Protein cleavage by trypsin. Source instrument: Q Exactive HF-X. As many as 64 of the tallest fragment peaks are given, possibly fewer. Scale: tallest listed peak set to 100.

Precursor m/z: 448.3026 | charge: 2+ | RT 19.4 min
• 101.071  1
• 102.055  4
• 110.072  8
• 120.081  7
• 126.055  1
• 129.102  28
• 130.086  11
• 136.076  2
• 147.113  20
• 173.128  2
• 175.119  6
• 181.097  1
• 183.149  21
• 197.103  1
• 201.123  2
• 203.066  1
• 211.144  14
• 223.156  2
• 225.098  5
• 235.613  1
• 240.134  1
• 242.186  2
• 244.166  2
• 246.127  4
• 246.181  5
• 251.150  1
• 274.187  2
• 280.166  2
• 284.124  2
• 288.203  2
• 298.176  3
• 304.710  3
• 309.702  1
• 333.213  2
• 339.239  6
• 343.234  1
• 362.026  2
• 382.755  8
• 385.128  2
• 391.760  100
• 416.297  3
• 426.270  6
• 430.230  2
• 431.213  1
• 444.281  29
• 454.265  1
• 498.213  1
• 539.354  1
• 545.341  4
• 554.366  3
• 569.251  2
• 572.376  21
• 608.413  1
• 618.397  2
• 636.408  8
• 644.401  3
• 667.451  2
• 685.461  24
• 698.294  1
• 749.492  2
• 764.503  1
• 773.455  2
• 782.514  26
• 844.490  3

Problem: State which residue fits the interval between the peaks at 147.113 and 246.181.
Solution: gap=99.068; residue=valine (V); residue mass=99.068

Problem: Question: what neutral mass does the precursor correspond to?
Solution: The calculation (m/z − 1.00728) × 2 returns 894.591 Da.

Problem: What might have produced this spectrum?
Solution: IPLKPTVK 99%

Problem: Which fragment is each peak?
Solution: 129.102 -> y1-H2O | 130.086 -> y1-NH3 | 147.113 -> y1 | 173.128 -> int TV-CO | 183.149 -> a2 | 201.123 -> int TV | 211.144 -> b2 | 242.186 -> int LK | 246.181 -> y2 | 280.166 -> int PTV-H2O | 298.176 -> int PTV | 339.239 -> int PLK | 343.234 -> y6^2+ | 382.755 -> y7-H2O^2+ | 391.760 -> y7^2+ | 426.270 -> y4-H2O | 444.281 -> y4 | 554.366 -> y5-H2O | 572.376 -> y5 | 636.408 -> int PLKPTV | 667.451 -> y6-H2O | 685.461 -> y6 | 749.492 -> b7 | 764.503 -> y7-H2O | 782.514 -> y7

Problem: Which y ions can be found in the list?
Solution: y1, y2, y4, y5, y6 and y7.

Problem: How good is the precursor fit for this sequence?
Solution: The theoretical value, m/z 448.3024, yields a relative error of +0.5 ppm.